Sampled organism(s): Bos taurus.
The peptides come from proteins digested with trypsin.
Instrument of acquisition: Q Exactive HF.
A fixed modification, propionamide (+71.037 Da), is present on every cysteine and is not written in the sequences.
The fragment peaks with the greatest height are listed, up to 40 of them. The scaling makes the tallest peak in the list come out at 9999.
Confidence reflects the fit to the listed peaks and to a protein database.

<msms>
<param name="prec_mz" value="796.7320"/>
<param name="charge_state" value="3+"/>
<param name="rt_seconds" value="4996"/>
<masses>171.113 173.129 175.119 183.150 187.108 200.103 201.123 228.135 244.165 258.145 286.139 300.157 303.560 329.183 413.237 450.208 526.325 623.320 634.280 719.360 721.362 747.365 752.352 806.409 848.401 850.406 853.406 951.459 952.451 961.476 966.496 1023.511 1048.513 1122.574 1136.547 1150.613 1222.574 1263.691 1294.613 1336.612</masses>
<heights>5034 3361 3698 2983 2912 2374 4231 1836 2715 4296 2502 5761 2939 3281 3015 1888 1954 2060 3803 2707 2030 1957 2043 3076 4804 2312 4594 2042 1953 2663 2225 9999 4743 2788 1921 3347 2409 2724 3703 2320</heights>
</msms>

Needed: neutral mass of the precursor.
The neutral mass is 2387.174 Da, from (m/z − 1.00728) × 3.

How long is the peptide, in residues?
Peptide length = 21 residues.

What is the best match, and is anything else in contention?
1. AVELLADIVQNCSLEDSQIEK, probability 90%

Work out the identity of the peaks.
{"719.360": "y(6)", "848.401": "y(7) +E", "961.476": "y(8) +L", "1048.513": "y(9) +S", "1222.574": "y(10) +C", "1336.612": "y(11) +N", "171.113": "b(2) +AV", "300.157": "b(3) +E", "413.237": "b(4) +L", "526.325": "b(5) +L", "258.145": "y(2)-18", "329.183": "int. SQI"}
Likely also present: SVLGDVGITEVFSDR [z=2] - y(1) 175.119, b(2) 187.108, y(5) 623.320, y(7) 853.406, y(8) 966.496, y(9) 1023.511, y(10) 1122.574